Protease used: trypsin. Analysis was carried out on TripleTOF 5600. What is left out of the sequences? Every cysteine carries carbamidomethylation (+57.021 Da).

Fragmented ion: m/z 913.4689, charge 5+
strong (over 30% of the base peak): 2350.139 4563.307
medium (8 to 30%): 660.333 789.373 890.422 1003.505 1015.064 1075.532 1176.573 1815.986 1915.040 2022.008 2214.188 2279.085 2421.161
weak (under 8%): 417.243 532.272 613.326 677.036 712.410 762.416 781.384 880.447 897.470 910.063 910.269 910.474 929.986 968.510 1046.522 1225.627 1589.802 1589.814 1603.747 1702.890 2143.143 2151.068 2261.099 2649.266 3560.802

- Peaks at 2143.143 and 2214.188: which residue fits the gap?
  The residue mass of alanine (A) is 71.037, which matches the gap of 71.045.

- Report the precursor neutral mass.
  Taking the proton mass 1.00728 off the m/z and then multiplying by 5 gives 4562.308 Da.

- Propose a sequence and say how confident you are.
  - RVVEEVANAHGGRVDILVNNAAEQYVRPCITEITEQDLER (99%)

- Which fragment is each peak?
  y(3) 417.243; y(4) 532.272; y(5) 660.333; y(6) 789.373; y(7) 890.422; y(8) 1003.505; y(13) 1603.747; y(14) 2+ 880.447; y(15) 2+ 929.986; y(16) 2022.008; y(17) 2+ 1075.532; y(18) 2279.085; y(19) 2350.139; y(20) 2421.161; y(22) 2649.266; b(5) 613.326; b(6) 712.410; b(8) 897.470; b(9) 968.510; b(15) 1589.814; b(16) 1702.890; b(17) 1815.986; b(18) 1915.040; b(19) 2+ 1015.064; b(19) 3+ 677.036; b(20) 2143.143; b(21) 2214.188; b(22) 3+ 762.416; b(32) 3560.802; y(18)-H2O 2261.099; parent-NH3 5+ 910.063; parent 4563.307; parent-NH3 5+ isotope 910.269; parent-NH3 5+ 2nd isotope 910.474

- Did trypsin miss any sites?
  n = 2; after R1 and R13.

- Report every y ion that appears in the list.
  y3, y4, y5, y6, y7, y8, y13, y14, y15, y16, y17, y18, y19, y20 and y22.

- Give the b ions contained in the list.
  b5, b6, b8, b9, b15, b16, b17, b18, b19, b20, b21, b22 and b32.

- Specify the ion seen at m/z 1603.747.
  Peak at m/z 1603.747, assigned y(13): the last 13 residues (PCITEITEQDLER), charge 1+.